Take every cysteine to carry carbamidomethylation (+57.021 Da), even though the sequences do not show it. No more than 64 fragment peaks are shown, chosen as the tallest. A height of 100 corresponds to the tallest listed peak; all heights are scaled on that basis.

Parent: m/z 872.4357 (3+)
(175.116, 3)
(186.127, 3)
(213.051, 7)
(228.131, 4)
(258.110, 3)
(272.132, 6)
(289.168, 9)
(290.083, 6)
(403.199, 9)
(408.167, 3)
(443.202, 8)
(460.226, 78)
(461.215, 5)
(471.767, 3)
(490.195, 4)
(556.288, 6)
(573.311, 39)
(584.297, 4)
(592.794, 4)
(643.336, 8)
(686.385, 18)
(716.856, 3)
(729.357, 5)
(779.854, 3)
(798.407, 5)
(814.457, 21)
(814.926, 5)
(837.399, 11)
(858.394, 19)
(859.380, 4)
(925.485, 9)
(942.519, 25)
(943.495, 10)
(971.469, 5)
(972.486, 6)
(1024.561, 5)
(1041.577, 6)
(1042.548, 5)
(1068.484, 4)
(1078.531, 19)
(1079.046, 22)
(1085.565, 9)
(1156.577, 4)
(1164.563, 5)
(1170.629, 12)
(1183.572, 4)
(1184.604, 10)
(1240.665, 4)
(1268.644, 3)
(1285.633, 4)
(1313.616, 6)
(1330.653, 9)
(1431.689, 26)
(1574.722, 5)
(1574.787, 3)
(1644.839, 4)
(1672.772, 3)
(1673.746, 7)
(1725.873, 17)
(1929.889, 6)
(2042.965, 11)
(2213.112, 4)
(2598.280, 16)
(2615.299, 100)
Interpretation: GRDTLGQ(deam)EINVTCEVQQLLGNNR
Assignment confidence: 90%
Mods: deamidation on Q7
Theoretical neutral mass: 2614.2769 Da
Precursor mass error: +3.2 ppm
Explained intensity: 59%
Backbone bonds with an ion: 14 of 22
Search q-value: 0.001
Organism: Arabidopsis thaliana
Precursor neutral mass: 2614.285 Da
Fragment ions:
y1 175.116
y2-NH3 272.132
y3 403.199
y4-NH3 443.202
y4 460.226
y8++ 471.767
int. VTCE 490.195
y5-NH3 556.288
y5 573.311
b11-NH3++ 584.297
b11++ 592.794
y6 686.385
b7 729.357
y7 814.457
b15++ 837.399
b8 858.394
y8-NH3 925.485
y8 942.519
b9 971.469
y9-NH3 1024.561
y9 1041.577
b10-NH3 1068.484
b19++ 1078.531
y10 1170.629
b11 1184.604
b12 1285.633
y11-NH3 1313.616
y11 1330.653
y12 1431.689
b14 1574.722
y14 1644.839
b17 1929.889
b18 2042.965
b20 2213.112

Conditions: The sample is from Arabidopsis thaliana. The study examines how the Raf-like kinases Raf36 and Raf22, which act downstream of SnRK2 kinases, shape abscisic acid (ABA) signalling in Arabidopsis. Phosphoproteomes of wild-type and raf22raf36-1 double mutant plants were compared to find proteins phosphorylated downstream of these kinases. Phosphopeptide-enriched protein digests from Arabidopsis plants analysed by LC-MS/MS on a TripleTOF 5600. Protein cleavage by trypsin. Mass spectrometer: TripleTOF 5600.